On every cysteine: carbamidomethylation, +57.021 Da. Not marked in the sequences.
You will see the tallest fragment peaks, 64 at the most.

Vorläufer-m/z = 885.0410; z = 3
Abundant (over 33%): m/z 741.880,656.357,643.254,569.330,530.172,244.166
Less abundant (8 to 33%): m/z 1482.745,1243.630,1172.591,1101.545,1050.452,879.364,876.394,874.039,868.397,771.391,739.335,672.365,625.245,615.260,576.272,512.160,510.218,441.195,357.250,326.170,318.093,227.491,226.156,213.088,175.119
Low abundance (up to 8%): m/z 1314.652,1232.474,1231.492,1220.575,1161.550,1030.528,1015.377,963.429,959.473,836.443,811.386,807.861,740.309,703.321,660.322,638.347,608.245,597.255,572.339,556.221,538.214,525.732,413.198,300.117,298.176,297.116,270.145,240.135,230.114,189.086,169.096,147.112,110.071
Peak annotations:
175.12	y1
576.27	y5
739.34	y6
876.39	y7
963.43	y8
1050.45	y9
525.73	y9^2
703.32	y13^2
297.12	b3-17
608.25	b6-17
1015.38	b9-17
1231.49	b23-17^2
879.36	prec-17^3
110.07	imm H
Match: QGQSSHYDETDGQGLSSHYGQTDR (0.90)
Modified residues: none
Elemental formula: C107H157N35O45
Monoisotopic mass: 2652.1073 Da
Precursor mass error: -2.3 ppm
Intensity explained: 14%
Protein match: Repetin (RPTN, A0A3Q1M4I0)
Residues: 596-619
Species: Bos taurus

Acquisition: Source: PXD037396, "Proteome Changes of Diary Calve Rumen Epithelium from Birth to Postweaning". The sample comes from Bos taurus. Recorded for this sample: strain: Holstein; material: rumen epithelium. Protease for the digest: trypsin. Run on Q Exactive HF, fragmented with HCD.